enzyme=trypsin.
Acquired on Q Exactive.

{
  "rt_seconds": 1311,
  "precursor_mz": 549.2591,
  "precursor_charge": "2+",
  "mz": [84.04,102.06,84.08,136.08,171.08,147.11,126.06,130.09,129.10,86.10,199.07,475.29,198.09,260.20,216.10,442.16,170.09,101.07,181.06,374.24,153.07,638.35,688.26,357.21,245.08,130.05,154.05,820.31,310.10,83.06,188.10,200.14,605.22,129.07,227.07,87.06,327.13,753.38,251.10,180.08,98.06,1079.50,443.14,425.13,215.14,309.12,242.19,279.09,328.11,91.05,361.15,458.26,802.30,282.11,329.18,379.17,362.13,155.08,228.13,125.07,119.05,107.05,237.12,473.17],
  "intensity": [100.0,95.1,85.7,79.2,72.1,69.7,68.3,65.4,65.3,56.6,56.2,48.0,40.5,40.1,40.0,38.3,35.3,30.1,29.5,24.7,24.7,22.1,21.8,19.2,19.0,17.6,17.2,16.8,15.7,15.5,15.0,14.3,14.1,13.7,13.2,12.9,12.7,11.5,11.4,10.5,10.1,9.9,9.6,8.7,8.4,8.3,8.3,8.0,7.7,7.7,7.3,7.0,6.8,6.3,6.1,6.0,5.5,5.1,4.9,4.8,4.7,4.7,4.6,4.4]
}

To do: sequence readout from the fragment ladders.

Precursor record: m/z 549.2591 | charge 2+ | neutral mass 1096.504 Da.

With water plus a proton (19.018) as the starting point, the y ladder from the C-terminus reads:
y1 147.11: +128.09 = K
y2 260.20: +113.09 = L/I
y3 374.24: +114.04 = N
y4 475.29: +101.05 = T
y5 638.35: +163.06 = Y
y6 753.38: +115.03 = D
The last y ion falls 344.13 short of MH+, which corresponds to a gap (residues unknown)

So far the sequence reads <344.13>DYTNLK, with masses in place of the unread parts. L stands for leucine or isoleucine, which have the same mass.

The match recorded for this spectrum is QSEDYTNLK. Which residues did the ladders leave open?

344.13 = QSE (calculated 344.133)
Calculated mass 1096.504 Da; observed 1096.504 Da.

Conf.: secure, 99%
Fragment assignments:
84.04,imm. E-H2O
102.06,imm. E
84.08,imm. K-NH3
136.08,imm. Y
147.11,y1
130.09,y1-NH3
129.10,y1-H2O
86.10,imm. L/I
199.07,b2-NH3
475.29,y4
198.09,b2-H2O
260.20,y2
216.10,b2
442.16,b4-H2O
101.07,a1
374.24,y3
638.35,y5
357.21,y3-NH3
245.08,internal-ED
820.31,b7-H2O
188.10,a2
200.14,internal-NL-CO
605.22,b5-H2O
227.07,internal-ED-H2O
87.06,imm. N
327.13,b3-H2O
753.38,y6
443.14,b4-NH3
242.19,y2-H2O
328.11,b3-NH3
458.26,y4-NH3
329.18,internal-TNL
228.13,internal-NL